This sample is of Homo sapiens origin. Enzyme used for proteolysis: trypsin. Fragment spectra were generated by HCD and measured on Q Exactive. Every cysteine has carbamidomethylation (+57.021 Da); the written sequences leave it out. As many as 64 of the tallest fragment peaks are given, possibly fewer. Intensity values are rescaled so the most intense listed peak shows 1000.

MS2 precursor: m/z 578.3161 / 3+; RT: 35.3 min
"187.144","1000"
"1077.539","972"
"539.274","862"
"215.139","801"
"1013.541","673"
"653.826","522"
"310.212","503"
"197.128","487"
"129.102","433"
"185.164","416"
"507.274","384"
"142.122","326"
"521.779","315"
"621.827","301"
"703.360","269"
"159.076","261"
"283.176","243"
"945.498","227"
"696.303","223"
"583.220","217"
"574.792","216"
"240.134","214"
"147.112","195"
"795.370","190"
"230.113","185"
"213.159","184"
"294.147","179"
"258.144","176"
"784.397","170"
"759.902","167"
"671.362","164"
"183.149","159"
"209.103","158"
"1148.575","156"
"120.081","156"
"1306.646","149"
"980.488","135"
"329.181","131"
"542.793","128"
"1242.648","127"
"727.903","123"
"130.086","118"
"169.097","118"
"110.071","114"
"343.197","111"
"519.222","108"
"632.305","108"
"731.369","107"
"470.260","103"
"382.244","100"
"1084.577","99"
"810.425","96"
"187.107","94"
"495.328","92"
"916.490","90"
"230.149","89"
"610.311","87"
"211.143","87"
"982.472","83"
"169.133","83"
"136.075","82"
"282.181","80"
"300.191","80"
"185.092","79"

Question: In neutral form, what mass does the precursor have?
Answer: Using (m/z − 1.00728) × 3, the mass is 1731.926 Da.

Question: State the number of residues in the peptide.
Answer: 16 residues.

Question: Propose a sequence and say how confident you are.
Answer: ITLVSAAPGKVICEM(ox)K (0.99)

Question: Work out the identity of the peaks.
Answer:
129.10	y1-H2O
130.09	y1-NH3
147.11	y1
159.08	int(SA)
169.10	int(AP)
185.16	int(LV-CO)
187.11	int(VS)
187.14	a2
197.13	b2-H2O
213.16	int(LV)
215.14	b2
230.11	int(SAA)
230.15	y2-CH4SO
240.13	int(AAP)
258.14	int(VSA)
282.18	int(LVS-H2O)
283.18	int(PGK)
294.15	y2
300.19	int(LVS)
310.21	b3-H2O
329.18	int(VSAA)
382.24	int(PGKV)
495.33	int(PGKVI)
507.27	y9-CH4SO(2+)
519.22	y4-CH4SO
539.27	y9(2+)
542.79	y10-CH4SO(2+)
574.79	y10(2+)
583.22	y4
610.31	y11(2+)
621.83	y12-CH4SO(2+)
632.31	y5-CH4SO
653.83	y12(2+)
671.36	y13-CH4SO(2+)
696.30	y5
703.36	y13(2+)
727.90	y14-CH4SO(2+)
731.37	y6-CH4SO
759.90	y14(2+)
795.37	y6
810.43	y15(2+)
916.49	y8-CH4SO
980.49	y8
1013.54	y9-CH4SO
1077.54	y9
1084.58	y10-CH4SO
1148.58	y10
1242.65	y12-CH4SO
1306.65	y12

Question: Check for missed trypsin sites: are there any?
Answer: 1 found, after K10.

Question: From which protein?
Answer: Acyl-coenzyme A thioesterase 13 (ACOT13, Q9NPJ3), residues 28 to 43.

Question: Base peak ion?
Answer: m/z 187.144 is assigned as a2, that is, the first 2 residues (IT), charge 1+, minus CO.